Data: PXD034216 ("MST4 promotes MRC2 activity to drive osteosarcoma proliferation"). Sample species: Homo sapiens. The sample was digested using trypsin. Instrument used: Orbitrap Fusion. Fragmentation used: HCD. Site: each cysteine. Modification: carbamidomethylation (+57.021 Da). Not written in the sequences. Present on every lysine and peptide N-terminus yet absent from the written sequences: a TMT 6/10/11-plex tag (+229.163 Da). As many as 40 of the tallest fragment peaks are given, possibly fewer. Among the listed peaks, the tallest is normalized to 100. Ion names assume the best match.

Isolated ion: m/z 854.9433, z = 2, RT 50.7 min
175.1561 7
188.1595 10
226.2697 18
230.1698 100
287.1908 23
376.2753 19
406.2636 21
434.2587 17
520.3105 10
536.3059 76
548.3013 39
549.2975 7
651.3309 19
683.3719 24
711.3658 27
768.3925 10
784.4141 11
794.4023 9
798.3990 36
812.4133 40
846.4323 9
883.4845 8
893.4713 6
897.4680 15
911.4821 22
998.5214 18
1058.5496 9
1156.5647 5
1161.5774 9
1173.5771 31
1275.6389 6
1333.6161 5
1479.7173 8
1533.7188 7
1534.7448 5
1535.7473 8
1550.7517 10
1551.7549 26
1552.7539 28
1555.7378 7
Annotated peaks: {"y1 +K": 376.2753, "y2 +C": 536.3059, "y3 +D": 651.3309, "y4 +F": 798.3990, "y5 +V": 897.4680, "y6 +T": 998.5214, "y7 +Y": 1161.5774, "b1 +G": 287.1908, "b2 +F": 434.2587, "b3 +N": 548.3013, "b4 +Y": 711.3658, "b5 +T": 812.4133, "b6 +V": 911.4821, "b7 +F": 1058.5496, "b8 +D": 1173.5771, "b9 +C": 1333.6161, "b5-H2O": 794.4023, "b6-H2O": 893.4713, "a2": 406.2636, "a3": 520.3105, "a4": 683.3719, "a5": 784.4141, "a6": 883.4845, "precursor-NH3 2+": 846.4323, "intact tag": 230.1698}
Top candidate: GFNYTVFDCK, secure
PTMs: only the fixed ones
Formula: C73[13C]8H119N15[15N]2O21S
Monoisotopic mass: 1707.8696 Da
Matched intensity: 79%
Bond coverage: 9 of 9
From protein: Dynein axonemal assembly factor 10 (DNAAF10, Q96MX6)
Residues: 16-25
Taxon: Homo sapiens
Observed mass: 1707.872 Da